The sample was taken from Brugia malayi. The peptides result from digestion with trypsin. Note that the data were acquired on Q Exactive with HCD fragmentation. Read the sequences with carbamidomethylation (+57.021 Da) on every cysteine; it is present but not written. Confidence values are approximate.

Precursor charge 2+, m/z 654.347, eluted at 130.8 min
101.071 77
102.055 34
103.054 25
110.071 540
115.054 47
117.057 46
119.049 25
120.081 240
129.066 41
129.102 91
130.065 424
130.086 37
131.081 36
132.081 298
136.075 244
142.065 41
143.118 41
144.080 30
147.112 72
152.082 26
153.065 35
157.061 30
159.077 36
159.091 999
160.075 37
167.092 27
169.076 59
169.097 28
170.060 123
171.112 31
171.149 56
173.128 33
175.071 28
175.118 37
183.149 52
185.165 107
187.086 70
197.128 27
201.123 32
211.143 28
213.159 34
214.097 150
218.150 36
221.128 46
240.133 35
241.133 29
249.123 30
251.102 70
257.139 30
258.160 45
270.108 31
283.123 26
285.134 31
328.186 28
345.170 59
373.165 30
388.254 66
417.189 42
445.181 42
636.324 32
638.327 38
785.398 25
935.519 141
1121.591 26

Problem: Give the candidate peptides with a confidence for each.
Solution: WWGETFIGLAK
Confidence in the match: good
Other possibilities: none

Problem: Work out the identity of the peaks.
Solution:
* 159.091 = Imm-W
* 120.081 = Imm-F
* 935.519 = y9
* 129.102 = y1-H2O
* 147.112 = y1
* 388.254 = y4
* 345.170 = a2
* 130.086 = y1-NH3
* 218.150 = y2
* 102.055 = Imm-E
* 201.123 = y2-NH3
* 373.165 = b2
* 1121.591 = y10

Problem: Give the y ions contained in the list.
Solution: y1, y2, y4, y9 and y10.